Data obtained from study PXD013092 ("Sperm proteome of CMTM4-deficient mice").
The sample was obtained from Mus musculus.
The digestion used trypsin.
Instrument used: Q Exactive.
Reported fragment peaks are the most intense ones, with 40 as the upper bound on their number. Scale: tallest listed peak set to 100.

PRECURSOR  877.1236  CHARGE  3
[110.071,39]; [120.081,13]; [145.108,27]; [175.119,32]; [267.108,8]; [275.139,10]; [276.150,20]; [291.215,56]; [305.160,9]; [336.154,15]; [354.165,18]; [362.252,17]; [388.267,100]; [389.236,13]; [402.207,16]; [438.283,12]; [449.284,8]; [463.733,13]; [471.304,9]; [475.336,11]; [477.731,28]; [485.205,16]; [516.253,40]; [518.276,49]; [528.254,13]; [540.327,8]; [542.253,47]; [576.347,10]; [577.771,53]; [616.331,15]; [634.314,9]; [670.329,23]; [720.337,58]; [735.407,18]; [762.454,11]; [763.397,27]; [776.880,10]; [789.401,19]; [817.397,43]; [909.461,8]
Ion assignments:
| m/z | ion |
|---|---|
| 388.267 | y2 |
| 720.337 | b13^2 |
| 291.215 | y1 |
| 577.771 | b10^2 |
| 542.253 | b9^2 |
| 817.397 | b7 |
| 516.253 | b4 |
| 110.071 | immonium H |
| 477.731 | b8^2 |
| 145.108 | intact tag |
| 670.329 | b6 |
| 789.401 | a7 |
| 402.207 | b3 |
| 120.081 | immonium F |
| 762.454 | y6 |
| 576.347 | y4 |
| 776.880 | b14^2 |
| 634.314 | b11^2 |
| 471.304 | y3-18 |
| 267.108 | int(HE) |
Best hit: [+144.1021]-EGANPGFHEAIGDIMALSVSTPK[+144.1021] (very strong, 99%)
PTMs: an iTRAQ 4-plex tag on the N-terminus and an iTRAQ 4-plex tag on K23 | Monoisotopic mass: 2628.3461 Da | Precursor error: +1.1 ppm | Intensity explained: 65% | Backbone bonds with an ion: 14 of 22 | Protein's organism: Mus musculus | Residues the ladder does not order: E1-A3, P5-G6, G12-D13, M15-L17, S18-V19, S20-T21